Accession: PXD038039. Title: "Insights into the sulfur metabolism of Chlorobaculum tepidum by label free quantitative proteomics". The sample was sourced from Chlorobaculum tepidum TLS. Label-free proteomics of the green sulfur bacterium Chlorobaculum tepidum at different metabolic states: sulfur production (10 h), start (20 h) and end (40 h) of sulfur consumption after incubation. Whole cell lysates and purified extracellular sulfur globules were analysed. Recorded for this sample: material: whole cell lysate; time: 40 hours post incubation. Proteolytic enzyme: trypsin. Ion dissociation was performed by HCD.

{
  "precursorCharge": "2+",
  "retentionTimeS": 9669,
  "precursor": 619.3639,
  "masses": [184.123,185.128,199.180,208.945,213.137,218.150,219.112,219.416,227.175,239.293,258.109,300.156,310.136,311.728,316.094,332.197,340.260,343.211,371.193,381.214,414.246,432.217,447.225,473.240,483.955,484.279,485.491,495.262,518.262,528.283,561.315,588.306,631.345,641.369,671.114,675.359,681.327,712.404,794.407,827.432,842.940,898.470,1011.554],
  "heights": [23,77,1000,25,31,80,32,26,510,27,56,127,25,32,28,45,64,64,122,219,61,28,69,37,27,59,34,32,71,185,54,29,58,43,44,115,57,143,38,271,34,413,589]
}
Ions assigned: 199.180: a2; 1011.554: y9; 227.175: b2; 898.470: y8; 827.432: y7; 381.214: y3; 528.283: y4; 712.404: y6; 300.156: int LAD; 371.193: int LADA; 218.150: y2; 185.128: int LA; 447.225: int DALF; 340.260: b3; 258.109: int ADA; 332.197: int ALF; 641.369: y5; 495.262: int ALFY
Best candidate: LILADALFYAK (99%)
Chemical formula: C61H96N12O15; Theoretical neutral mass: 1236.7118 Da; Precursor mass error: +1.2 ppm; Explained intensity: 79%; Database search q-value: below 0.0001; Protein match: Probable cytosol aminopeptidase (pepA, Q8KD74); Position in protein: 359-369; Taxon: Chlorobaculum tepidum; Measured neutral mass: 1236.713 Da
Likely co-fragmented peptide: GNLFEKYTLLNFAPAR/3 at m/z 618.67, with 343.211: y3; 414.246: y4; 561.315: y5; 675.359: y6